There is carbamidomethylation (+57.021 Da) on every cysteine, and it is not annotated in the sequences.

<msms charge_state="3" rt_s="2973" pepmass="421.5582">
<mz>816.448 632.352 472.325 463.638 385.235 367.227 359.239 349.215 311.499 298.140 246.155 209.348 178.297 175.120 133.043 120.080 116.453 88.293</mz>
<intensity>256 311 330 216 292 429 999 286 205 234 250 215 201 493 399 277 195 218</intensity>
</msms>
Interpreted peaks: y1 = 175.12, y2 = 246.16, y3 = 359.24, y4 = 472.33, y5 = 632.35, b3-H2O = 298.14, C(cam) immonium = 133.04
Plausible peptides:
#1 DSIMLACILAR (confidence 99%)
PTMs: only the fixed ones; Chemical formula: C53H95N15O16S2; Monoisotopic mass: 1261.6523 Da; Share of listed intensity explained: 52%; Neutral mass: 1261.653 Da

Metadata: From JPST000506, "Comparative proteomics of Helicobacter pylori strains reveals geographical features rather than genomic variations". Conditions of this sample: organism: Helicobacter pylori. Digestion: trypsin.